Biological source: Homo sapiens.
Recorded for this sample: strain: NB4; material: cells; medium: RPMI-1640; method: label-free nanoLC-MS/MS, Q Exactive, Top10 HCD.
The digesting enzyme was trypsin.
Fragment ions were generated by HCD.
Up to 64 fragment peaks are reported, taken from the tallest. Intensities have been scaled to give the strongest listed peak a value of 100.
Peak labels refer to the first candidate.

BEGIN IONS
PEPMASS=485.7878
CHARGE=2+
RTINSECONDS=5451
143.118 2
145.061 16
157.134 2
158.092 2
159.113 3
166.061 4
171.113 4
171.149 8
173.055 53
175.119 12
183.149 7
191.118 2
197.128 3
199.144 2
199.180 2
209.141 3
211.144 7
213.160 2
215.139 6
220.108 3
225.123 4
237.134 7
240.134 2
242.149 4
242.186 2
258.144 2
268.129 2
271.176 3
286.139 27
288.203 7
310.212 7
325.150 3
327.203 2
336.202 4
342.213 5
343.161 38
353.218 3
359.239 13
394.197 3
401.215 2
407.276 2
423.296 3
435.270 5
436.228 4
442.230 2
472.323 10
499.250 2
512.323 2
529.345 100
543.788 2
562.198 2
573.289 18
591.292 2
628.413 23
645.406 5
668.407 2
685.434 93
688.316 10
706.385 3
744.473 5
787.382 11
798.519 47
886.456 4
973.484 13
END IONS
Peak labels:
mz,ion
143.12,internal-LG-CO
145.06,a1
158.09,y1-NH3
171.11,internal-LG
173.06,b1
175.12,y1
242.15,internal-GIA
258.14,a2
268.13,b2-H2O
271.18,y2-NH3
286.14,b2
288.20,y2
325.15,b3-H2O
327.20,internal-LGVG
342.21,y3-NH3
343.16,b3
359.24,y3
442.23,b4
472.32,y4
499.25,b5
512.32,y5-NH3
529.35,y5
628.41,y6
668.41,y7-NH3
685.43,y7
798.52,y8
Peptide call: (carb)-ELGVGIALR, very high
Modifications: carbamylation on the N-terminus
Chemical formula: C42H75N13O13
Calculated mass: 969.5607 Da
Explained intensity: 73%
Source protein: Fatty acid-binding protein 5 (FABP5, Q01469)
Protein positions: 25-33
Neutral mass: 969.561 Da
Order not shown by the fragments: none